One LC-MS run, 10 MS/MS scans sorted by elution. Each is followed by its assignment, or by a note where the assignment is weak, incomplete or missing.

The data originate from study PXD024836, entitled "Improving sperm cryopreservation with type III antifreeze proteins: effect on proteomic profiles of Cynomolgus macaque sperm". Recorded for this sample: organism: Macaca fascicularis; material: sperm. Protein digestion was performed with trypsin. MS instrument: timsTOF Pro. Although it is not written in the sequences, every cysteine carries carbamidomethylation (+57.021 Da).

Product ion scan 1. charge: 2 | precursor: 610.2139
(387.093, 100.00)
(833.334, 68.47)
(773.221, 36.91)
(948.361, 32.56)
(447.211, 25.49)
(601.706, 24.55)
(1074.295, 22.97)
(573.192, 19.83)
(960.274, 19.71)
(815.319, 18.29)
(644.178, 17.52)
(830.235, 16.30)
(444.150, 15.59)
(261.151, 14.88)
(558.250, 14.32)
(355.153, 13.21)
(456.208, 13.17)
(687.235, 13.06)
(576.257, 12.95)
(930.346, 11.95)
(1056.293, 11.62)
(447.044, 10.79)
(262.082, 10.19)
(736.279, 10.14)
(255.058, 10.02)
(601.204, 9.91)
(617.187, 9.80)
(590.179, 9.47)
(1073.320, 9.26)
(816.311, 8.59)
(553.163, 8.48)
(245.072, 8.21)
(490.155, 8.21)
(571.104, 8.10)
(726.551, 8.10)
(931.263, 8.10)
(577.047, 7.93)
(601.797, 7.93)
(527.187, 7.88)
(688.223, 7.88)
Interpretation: CE[Dehydrated]DPCEGENK
Posterior probability: 80%
Also possible: CED[Dehydrated]PCEGENK 10%
Peak annotations for the first candidate: 261.151 (y2) | 447.211 (y4) | 576.257 (y5) | 736.279 (y6) | 833.334 (y7) | 948.361 (y8) | 387.093 (b3) | 644.178 (b5) | 773.221 (b6) | 830.235 (b7) | 1073.320 (b9) | 558.250 (y5-H2O) | 815.319 (y7-H2O) | 816.311 (y7-NH3) | 930.346 (y8-H2O) | 1056.293 (b9-NH3) | 601.204 (p-H2O(2+)) | 601.706 (p-NH3(2+)) | 444.150 (internal-PCEG) | 573.192 (internal-PCEGE) | 687.235 (internal-PCEGEN)

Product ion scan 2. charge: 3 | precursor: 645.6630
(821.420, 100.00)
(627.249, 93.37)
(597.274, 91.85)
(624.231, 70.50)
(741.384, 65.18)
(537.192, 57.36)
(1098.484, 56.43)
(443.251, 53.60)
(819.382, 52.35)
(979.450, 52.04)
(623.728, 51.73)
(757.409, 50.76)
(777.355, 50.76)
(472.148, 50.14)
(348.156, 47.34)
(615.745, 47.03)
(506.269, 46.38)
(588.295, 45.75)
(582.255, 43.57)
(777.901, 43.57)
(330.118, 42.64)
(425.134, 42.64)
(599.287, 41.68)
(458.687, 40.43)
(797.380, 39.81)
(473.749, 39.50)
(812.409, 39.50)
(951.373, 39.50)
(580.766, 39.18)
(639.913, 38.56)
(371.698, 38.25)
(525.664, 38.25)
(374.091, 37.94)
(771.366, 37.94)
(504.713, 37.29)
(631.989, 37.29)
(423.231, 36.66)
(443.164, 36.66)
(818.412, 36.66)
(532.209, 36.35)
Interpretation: HLSPAASQEEKPDVK[Carbamyl]QK
Posterior probability: 15%
Also possible: HLSPAASQEEKPDVKQK[Carbamyl] 15%
Peak annotations for the first candidate: 757.409 (y6) | 506.269 (b5)

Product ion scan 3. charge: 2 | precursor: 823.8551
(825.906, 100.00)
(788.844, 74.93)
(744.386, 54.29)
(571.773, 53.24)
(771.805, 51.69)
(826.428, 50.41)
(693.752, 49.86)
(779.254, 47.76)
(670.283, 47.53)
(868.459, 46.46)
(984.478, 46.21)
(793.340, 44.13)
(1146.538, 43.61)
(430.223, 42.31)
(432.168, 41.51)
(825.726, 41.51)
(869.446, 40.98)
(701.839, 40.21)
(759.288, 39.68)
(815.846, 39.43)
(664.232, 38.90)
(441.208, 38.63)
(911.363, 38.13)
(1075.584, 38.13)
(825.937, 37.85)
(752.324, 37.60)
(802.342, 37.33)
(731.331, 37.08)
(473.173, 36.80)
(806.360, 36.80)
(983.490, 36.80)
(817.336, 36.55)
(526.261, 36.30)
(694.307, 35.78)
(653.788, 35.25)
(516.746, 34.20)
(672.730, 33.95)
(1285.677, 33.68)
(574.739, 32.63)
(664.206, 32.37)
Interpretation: APGDCYDINLESHR
Posterior probability: 75%
Peak annotations: 868.459 (y7) | 983.490 (y8) | 1146.538 (y9) | 653.788 (y10(2+)) | 664.232 (b6) | 779.254 (b7)

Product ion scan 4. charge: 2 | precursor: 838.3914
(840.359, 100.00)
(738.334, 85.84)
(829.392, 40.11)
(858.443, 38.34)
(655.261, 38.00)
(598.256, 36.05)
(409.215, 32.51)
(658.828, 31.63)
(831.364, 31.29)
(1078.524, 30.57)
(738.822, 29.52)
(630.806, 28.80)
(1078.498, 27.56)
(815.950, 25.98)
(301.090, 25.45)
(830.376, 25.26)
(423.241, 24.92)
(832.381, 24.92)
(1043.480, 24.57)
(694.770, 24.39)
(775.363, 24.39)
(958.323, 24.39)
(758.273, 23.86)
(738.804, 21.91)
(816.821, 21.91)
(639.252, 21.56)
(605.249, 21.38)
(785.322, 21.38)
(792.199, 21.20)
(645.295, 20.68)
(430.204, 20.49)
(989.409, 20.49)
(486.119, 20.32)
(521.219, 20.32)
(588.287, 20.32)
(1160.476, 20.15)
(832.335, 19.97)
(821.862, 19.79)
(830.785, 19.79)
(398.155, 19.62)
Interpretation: TVCGT[Dehydrated]PGYCAPEILR
Posterior probability: 40%
Peak annotations: 858.443 (y7) | 1078.524 (y9) | 588.287 (y10(2+)) | 738.334 (y13(2+)) | 598.256 (b6) | 829.392 (p-H2O(2+))

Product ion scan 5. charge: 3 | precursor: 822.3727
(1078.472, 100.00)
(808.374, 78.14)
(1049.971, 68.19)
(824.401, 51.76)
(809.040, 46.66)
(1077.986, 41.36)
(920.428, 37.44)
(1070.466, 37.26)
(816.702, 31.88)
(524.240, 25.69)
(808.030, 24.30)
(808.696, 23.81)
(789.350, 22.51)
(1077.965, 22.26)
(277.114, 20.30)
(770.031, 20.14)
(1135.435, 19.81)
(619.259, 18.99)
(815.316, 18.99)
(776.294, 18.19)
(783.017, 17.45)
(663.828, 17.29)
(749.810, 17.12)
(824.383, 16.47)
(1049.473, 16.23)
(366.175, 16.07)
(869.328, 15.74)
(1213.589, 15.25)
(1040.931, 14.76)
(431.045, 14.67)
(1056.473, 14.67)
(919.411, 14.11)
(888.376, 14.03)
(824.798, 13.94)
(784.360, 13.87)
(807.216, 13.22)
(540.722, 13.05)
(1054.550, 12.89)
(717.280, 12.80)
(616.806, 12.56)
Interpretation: NPVGPGK[Carbamyl]YIFDVGCEQHGEYR
Posterior probability: 30%
Peak annotations: 524.240 (y4) | 789.350 (y6) | 1049.473 (y17(2+)) | 1077.986 (y18(2+)) | 1213.589 (b11-H2O) | 816.702 (p-NH3(3+))

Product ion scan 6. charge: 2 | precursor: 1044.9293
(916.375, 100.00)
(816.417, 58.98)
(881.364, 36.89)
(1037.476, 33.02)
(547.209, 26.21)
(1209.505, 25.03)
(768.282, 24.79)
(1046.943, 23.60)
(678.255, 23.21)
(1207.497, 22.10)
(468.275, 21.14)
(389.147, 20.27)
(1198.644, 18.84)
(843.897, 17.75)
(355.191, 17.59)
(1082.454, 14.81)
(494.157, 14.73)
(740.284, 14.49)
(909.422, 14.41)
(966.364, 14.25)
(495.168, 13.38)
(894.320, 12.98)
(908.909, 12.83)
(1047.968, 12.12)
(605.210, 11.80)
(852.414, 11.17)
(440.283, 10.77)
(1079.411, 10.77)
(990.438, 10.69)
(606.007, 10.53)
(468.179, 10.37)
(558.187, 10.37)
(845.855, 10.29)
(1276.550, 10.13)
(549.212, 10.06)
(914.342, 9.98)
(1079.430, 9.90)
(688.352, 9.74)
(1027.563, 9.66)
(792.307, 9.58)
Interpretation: unidentified

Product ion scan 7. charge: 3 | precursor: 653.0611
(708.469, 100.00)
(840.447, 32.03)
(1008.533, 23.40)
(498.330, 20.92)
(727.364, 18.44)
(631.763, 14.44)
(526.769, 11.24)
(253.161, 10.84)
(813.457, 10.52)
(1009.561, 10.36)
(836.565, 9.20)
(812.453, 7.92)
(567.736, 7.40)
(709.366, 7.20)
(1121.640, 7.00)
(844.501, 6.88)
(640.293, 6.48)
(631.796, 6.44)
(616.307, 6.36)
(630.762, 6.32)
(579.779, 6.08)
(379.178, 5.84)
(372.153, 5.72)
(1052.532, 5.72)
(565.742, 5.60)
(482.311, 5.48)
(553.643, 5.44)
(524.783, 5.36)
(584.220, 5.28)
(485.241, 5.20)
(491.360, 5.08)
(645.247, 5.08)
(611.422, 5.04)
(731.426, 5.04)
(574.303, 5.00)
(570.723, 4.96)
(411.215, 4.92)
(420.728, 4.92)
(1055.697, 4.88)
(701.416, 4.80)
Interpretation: LRPESGSLPALKPLPLLR
Posterior probability: 90%
Mods: none
Calculated monoisotopic mass: 1956.1884 Da
Mass error: -13.8 ppm
Share of listed intensity explained: 58%
Peak annotations: 498.330 (y4) | 611.422 (y5) | 708.469 (y6) | 836.565 (y7) | 844.501 (y16(2+)) | 727.364 (b7) | 840.447 (b8) | 420.728 (b8(2+)) | 1008.533 (b10) | 253.161 (b2-NH3) | 709.366 (b7-H2O) | 812.453 (a8)

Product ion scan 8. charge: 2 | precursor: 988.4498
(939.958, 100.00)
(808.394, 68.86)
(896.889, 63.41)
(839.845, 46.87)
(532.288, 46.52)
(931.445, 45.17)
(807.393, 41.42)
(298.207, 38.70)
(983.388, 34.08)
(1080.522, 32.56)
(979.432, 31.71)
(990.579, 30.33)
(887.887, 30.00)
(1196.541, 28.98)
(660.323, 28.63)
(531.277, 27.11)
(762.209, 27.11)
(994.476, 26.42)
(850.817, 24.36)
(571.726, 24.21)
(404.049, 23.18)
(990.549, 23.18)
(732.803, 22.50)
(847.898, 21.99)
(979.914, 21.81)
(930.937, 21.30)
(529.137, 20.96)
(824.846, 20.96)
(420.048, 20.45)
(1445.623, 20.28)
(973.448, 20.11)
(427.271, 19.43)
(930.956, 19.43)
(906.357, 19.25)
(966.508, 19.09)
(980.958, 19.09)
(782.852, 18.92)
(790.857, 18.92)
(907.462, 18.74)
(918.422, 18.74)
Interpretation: AILAGSTS[Phospho]DSSVFEEVQR
Posterior probability: 45%
Also possible: AILAGS[Phospho]TSDSSVFEEVQR 15%; AILAGST[Phospho]SDSSVFEEVQR 15%
Peak annotations for the first candidate: 531.277 (y4) | 660.323 (y5) | 807.393 (y6) | 1080.522 (y9) | 839.845 (y15(2+)) | 298.207 (b3) | 983.388 (b10) | 1445.623 (b14) | 790.857 (y15-H3PO4(2+)) | 887.887 (y16-NH3(2+)) | 979.432 (p-H2O(2+))

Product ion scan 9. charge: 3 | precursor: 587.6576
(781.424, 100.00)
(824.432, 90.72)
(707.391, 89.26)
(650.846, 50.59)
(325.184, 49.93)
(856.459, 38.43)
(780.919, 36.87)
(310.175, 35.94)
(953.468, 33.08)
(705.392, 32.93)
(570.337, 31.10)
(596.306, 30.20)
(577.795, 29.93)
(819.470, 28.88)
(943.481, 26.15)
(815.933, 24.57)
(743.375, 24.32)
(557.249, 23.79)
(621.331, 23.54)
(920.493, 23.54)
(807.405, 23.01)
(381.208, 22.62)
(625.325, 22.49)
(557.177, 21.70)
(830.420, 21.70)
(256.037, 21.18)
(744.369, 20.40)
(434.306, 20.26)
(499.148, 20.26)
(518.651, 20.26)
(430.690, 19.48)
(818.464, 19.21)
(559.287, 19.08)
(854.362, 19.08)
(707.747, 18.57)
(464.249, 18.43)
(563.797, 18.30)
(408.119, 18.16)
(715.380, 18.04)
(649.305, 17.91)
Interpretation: LSFLNRPDLPNLAYK
Posterior probability: 99%
Mods: none
Calculated monoisotopic mass: 1759.9621 Da
Mass error: -6.3 ppm
Share of listed intensity explained: 41%
Peak annotations: 310.175 (y2) | 381.208 (y3) | 705.392 (y6) | 818.464 (y7) | 650.846 (y11(2+)) | 707.391 (y12(2+)) | 780.919 (y13(2+)) | 824.432 (y14(2+)) | 943.481 (b8) | 815.933 (y14-NH3(2+)) | 625.325 (b11-H2O(2+)) | 325.184 (internal-LPN)

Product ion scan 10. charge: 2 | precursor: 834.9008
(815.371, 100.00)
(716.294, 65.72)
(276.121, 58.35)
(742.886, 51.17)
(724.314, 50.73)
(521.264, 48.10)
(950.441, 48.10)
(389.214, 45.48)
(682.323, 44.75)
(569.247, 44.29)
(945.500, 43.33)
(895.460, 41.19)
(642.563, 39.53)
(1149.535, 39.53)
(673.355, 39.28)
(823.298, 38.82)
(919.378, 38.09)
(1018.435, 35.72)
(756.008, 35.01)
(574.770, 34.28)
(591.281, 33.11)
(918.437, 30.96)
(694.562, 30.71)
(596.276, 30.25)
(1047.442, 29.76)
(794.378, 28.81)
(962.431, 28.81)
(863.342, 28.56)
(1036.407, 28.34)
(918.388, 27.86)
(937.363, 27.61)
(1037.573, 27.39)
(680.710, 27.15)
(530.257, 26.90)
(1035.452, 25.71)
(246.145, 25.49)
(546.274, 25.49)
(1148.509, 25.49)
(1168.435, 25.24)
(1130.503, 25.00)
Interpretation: VLDDGSIDYGIFQIN
Posterior probability: 80%
Peak annotations: 246.145 (y2) | 521.264 (y4) | 815.371 (b8) | 1035.452 (b10) | 569.247 (b6-H2O)